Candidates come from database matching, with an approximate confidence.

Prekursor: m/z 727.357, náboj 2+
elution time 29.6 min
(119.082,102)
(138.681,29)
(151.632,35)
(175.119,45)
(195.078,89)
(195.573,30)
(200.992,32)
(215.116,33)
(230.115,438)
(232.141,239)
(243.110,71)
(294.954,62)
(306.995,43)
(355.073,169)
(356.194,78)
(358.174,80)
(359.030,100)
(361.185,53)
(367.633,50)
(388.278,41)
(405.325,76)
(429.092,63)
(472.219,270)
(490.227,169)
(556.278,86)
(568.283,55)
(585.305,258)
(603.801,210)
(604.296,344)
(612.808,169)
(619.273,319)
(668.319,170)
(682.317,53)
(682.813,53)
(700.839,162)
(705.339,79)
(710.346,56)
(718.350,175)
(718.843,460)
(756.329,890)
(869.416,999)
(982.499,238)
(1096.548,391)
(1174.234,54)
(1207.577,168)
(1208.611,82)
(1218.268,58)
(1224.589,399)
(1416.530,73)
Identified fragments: 175.12 y1, 215.12 y2-NH3, 230.12 b2, 232.14 y2, 243.11 QN internal, 356.19 QNI internal, 358.17 b3, 361.19 y3, 472.22 b4, 490.23 y4, 568.28 b5-NH3, 585.31 b5, 603.80 y10-H2O^2, 604.30 y10-NH3^2, 612.81 y10^2, 619.27 y5, 668.32 y11-NH3^2, 718.35 p-H2O^2, 718.84 p-NH3^2, 756.33 y6, 869.42 y7, 982.50 y8, 1096.55 y9, 1207.58 y10-NH3, 1224.59 y10
ID: TQQNILHEEEGR, probability 0.99
PTMs: none | Theoretical neutral mass: 1452.6957 Da | Protein's organism: Homo sapiens

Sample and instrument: This one is from Homo sapiens. Enzyme used for proteolysis: trypsin. Spectra were acquired by HCD fragmentation.